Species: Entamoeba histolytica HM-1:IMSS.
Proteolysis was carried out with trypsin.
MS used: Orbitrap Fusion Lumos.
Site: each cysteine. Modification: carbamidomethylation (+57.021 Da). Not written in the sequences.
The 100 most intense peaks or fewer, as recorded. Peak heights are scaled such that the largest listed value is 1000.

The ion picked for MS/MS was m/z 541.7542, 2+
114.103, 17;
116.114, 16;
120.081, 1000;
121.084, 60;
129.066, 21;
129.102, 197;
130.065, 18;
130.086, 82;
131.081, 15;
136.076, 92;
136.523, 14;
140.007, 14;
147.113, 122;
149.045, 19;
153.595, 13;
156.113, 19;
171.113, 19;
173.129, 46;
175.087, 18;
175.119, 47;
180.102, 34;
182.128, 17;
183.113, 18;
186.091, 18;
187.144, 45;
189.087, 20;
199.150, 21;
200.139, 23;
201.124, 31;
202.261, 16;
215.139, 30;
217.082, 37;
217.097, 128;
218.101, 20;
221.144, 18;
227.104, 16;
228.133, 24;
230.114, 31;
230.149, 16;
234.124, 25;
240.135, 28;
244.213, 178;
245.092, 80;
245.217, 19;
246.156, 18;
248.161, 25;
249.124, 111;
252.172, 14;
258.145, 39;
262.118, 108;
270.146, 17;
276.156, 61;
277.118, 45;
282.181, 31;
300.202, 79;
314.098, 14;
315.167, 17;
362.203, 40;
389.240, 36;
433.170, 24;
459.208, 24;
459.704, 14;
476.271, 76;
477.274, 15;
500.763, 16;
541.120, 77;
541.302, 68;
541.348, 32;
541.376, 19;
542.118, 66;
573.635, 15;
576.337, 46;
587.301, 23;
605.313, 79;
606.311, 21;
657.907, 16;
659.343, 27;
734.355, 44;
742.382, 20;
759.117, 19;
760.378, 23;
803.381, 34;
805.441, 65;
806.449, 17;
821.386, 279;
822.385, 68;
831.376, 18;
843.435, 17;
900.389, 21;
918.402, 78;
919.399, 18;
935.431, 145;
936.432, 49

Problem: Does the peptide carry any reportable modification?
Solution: No reportable modification.

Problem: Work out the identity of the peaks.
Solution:
imm F 120.081
imm F isotope 121.084
y1-H2O 129.102
y1-NH3 130.086
y1 147.113
int(SL-CO) 173.129
int(SL-H2O) 183.113
int(SE-CO) 189.087
int(SL) 201.124
int(SE) 217.082
a2 234.124
b2-NH3 245.092
y2-H2O 258.145
b2 262.118
y2 276.156
y3 389.240
int(EESL) 459.208
y4 476.271
y4 isotope 477.274
y5-H2O 587.301
y5 605.313
y5 isotope 606.311
y6 734.355
y7-H2O 803.381
y7 821.386
y7 isotope 822.385
y8-NH3 918.402
y8-NH3 isotope 919.399
y8 935.431
y8 isotope 936.432

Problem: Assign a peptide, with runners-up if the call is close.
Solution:
1. FNSEESLEK: 0.99

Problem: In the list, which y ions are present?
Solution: y1, y2, y3, y4, y5, y6, y7 and y8.

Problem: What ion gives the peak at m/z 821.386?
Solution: At m/z 821.386 the ion is y7, which denotes the last 7 residues (SEESLEK), charge 1+.